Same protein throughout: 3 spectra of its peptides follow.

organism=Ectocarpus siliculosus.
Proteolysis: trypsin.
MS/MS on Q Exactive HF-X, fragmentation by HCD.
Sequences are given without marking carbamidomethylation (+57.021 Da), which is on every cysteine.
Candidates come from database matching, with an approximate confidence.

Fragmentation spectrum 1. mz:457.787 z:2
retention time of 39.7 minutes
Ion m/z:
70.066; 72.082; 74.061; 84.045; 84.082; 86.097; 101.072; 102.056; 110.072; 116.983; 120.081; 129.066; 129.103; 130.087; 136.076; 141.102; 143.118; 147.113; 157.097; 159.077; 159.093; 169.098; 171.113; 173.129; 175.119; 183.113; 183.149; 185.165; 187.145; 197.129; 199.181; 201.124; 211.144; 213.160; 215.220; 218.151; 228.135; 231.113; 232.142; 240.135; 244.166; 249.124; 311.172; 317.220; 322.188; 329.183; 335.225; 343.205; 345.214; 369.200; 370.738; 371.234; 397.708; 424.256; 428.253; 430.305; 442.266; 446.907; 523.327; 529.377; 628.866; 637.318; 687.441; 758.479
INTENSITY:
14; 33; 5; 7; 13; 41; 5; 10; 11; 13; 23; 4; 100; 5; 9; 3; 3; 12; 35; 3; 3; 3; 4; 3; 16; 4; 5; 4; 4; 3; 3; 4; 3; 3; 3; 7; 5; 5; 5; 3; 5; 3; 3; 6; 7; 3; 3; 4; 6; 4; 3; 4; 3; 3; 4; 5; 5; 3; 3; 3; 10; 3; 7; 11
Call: GVAGTVLVAK
Confidence: firm
Ions assigned: 129.10: a2, 86.10: L/I immonium, 157.10: b2, 72.08: V immonium, 84.08: K-NH3 immonium, 147.11: y1, 758.48: y8, 687.44: y7, 218.15: y2, 317.22: y3, 74.06: T immonium, 228.14: b3, 430.31: y4, 101.07: int. AG-CO, 130.09: y1-NH3, 185.17: int. VL-CO, 201.12: y2-NH3, 371.23: y8-NH3^2+, 129.07: int. AG, 171.11: int. VA, 159.08: int. GT, 143.12: int. VA-CO, 370.74: y8-H2O^2+, 529.38: y5, 213.16: int. VL, 329.18: int. VAGT

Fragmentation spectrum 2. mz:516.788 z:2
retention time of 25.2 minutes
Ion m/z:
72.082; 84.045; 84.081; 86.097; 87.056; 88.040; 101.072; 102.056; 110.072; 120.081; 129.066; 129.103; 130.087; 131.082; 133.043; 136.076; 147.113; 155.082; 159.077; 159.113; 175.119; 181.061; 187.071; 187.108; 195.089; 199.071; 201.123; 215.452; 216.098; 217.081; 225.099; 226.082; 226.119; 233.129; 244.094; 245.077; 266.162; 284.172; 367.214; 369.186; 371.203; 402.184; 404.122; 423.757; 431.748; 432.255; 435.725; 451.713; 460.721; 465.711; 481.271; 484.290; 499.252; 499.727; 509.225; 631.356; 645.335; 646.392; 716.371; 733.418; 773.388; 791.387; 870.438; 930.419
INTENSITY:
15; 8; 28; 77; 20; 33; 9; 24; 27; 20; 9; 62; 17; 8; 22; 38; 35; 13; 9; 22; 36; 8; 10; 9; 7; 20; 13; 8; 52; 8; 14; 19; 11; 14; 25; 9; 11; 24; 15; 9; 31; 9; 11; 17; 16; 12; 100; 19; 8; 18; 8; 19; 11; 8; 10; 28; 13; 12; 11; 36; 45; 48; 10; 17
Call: ADISTIKER
Confidence: firm
Ions assigned: 86.10: L/I immonium, 175.12: y1, 733.42: y6, 88.04: D immonium, 84.08: K-NH3 immonium, 102.06: E immonium, 423.76: y7^2+, 367.21: y6^2+, 432.26: y3, 646.39: y5, 187.07: b2, 159.08: a2, 481.27: y8^2+, 84.05: E-H2O immonium
Likely interfering peptide: NECFLSHK, 2+, precursor 517.74. Ions: 147.11: y1, 244.09: b2, 284.17: y2, 371.20: y3, 404.12: b3, 484.29: y4, 631.36: y5, 791.39: y6

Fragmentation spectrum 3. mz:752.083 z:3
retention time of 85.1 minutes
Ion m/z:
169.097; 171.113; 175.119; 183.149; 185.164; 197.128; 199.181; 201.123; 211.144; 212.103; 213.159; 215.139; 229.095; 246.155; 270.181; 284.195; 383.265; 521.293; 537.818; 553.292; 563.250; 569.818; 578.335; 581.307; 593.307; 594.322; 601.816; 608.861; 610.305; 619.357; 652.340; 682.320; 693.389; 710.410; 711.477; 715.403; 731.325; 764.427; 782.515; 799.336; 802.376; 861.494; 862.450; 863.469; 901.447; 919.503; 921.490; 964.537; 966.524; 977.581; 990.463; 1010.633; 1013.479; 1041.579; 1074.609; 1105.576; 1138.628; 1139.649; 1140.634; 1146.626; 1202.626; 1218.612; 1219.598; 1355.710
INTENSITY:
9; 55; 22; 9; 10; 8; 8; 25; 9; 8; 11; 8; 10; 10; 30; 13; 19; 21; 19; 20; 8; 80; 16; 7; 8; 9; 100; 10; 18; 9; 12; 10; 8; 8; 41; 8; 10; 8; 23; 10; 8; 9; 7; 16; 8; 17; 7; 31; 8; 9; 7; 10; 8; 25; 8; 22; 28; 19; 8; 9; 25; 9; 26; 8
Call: VAVLVNNLGATPPM(+15.99)ELM(+15.99)LIAR
Confidence: firm
Ions assigned: 601.82: y10^2+, 569.82: y10-CH4SO^2+, 171.11: b2, 270.18: b3, 1138.63: y10-CH4SO, 1041.58: y9-CH4SO, 1202.63: y10, 1105.58: y9, 175.12: y1, 521.29: y9-CH4SO^2+, 553.29: y9^2+, 383.27: b4, 284.20: int. AVL, 652.34: y11^2+, 246.16: y2, 619.36: y5, 861.49: y7, 693.39: b7-NH3, 593.31: y10-NH3^2+, 710.41: b7

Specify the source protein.
Dihydroxyacetone/glycerone kinase (Esi_0053_0045, D8LPQ9).

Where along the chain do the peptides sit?
ADISTIKER (58-66), GVAGTVLVAK (171-180), VAVLVNNLGATPPMELMLIAR (283-303).

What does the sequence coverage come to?
Residue count: 40 covered of 628 total (6%).